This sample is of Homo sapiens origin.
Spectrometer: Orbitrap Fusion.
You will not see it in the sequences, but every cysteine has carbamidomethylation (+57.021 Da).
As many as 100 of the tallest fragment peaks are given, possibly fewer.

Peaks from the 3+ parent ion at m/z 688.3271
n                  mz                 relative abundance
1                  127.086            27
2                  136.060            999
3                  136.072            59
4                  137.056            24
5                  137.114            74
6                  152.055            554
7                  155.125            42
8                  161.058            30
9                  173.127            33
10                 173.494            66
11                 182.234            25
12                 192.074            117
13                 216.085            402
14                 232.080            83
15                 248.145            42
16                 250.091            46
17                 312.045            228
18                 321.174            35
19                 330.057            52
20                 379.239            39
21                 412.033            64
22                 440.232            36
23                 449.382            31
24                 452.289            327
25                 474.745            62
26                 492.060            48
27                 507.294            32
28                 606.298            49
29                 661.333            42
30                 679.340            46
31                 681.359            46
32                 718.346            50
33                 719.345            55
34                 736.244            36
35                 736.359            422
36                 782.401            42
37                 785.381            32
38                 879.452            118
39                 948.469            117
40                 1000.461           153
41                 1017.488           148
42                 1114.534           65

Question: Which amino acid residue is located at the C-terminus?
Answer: K, that is, lysine.

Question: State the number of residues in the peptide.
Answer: It contains 19 residues.

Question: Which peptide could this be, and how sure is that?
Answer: K(+8.01)ELQGDGPPSS(+79.97)PTNDPTVK(+8.01)
Confidence in the match: 0.98

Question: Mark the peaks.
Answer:
- y1-H2O, 137.114
- y1, 155.125
- b2-H2O, 248.145
- b3, 379.239
- y8++, 440.232
- y4, 452.289
- y9-H3PO4++, 474.745
- b4, 507.294
- b6-H2O, 661.333
- b6, 679.340
- y6, 681.359
- b7-H2O, 718.346
- b7-NH3, 719.345
- b7, 736.359
- y7, 782.401
- y8, 879.452
- y9-H3PO4, 948.469
- b10-NH3, 1000.461
- b10, 1017.488